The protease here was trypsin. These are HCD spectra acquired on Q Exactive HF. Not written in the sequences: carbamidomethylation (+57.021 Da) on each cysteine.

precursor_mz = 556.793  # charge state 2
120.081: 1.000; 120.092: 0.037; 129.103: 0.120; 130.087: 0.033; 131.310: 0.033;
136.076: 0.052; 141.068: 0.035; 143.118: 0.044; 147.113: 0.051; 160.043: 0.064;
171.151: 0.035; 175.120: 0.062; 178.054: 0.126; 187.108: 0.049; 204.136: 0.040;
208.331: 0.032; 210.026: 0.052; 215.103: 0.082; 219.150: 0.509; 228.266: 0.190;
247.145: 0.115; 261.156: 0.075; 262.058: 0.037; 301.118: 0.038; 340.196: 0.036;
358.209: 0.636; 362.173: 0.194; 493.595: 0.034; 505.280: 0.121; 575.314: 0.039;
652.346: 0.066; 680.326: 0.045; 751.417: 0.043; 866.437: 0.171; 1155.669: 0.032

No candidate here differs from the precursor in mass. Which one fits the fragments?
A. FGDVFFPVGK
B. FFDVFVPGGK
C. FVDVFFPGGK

C, that is, FVDVFFPGGK. Matching b and y ions: 2 for A, 4 for B and 10 for C.

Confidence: 0.99
Annotation:
120.081  immonium F
129.103  y1-18
130.087  y1-17
147.113  y1
187.108  y2-17
204.136  y2
215.103  VD internal
219.150  a2
247.145  b2
261.156  y3
340.196  y4-18
358.209  y4
362.173  b3
505.280  y5
652.346  y6
751.417  y7
866.437  y8